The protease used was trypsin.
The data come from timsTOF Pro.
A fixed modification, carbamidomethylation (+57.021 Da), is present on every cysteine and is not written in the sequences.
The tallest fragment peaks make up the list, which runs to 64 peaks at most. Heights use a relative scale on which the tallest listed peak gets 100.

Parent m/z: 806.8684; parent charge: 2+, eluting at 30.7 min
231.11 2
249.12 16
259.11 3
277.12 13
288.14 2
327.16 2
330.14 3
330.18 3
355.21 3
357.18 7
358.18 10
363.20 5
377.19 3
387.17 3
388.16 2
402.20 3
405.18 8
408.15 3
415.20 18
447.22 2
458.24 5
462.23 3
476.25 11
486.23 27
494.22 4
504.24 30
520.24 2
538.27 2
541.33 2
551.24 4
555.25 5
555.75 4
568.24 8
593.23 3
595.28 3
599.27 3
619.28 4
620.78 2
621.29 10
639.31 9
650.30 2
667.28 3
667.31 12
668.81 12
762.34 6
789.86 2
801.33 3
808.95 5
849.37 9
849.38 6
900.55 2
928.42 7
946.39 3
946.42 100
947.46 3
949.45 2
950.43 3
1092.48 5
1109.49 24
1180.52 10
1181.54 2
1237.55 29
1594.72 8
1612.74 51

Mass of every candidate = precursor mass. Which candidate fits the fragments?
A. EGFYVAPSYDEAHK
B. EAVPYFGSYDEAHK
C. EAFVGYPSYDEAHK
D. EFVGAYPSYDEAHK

Chosen: D (EFVGAYPSYDEAHK).

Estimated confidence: 99%
Matched peaks:
- 249.12: a2
- 259.11: b2-H2O
- 277.12: b2
- 355.21: y3
- 358.18: b3-H2O
- 415.20: b4-H2O
- 476.25: a5
- 486.23: b5-H2O
- 504.24: b5
- 555.25: y9++
- 599.27: y5
- 619.28: y11++
- 639.31: a6
- 667.31: b6
- 668.81: y12++
- 762.34: y6
- 849.37: y7
- 928.42: y8-H2O
- 946.42: y8
- 1109.49: y9
- 1180.52: y10
- 1237.55: y11